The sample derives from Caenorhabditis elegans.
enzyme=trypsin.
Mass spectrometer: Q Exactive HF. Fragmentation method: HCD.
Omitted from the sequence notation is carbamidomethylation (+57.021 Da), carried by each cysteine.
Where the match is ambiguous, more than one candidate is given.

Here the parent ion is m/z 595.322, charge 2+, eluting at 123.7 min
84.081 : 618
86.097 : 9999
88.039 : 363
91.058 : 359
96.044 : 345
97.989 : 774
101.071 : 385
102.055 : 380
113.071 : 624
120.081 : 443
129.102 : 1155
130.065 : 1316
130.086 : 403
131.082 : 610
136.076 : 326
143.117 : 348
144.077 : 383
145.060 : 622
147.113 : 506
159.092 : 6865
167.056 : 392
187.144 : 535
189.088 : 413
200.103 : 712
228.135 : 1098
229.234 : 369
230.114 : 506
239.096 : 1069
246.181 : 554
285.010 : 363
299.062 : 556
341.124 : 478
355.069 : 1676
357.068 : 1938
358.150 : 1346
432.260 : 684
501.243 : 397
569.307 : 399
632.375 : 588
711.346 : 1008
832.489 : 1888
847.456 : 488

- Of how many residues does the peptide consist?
  10 residues in total.

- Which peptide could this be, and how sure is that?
  - NGWSLTVWVK: almost certain

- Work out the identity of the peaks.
  84.081: imm(K-NH3)
86.097: imm(L/I)
129.102: y(1)-H2O
130.086: y(1)-NH3
144.077: a(2)
147.113: y(1)
159.092: imm(W)
246.181: y(2)
341.124: b(3)-NH3
358.150: b(3)
432.260: y(3)
632.375: y(5)
832.489: y(7)

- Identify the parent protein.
  DUF4440 domain-containing protein (CELE_R102.2, Q21888), residues 96 to 105.

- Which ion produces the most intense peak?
  Assignment for m/z 86.097: imm(L/I), i.e. the immonium ion of leucine or isoleucine.

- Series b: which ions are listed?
  b3.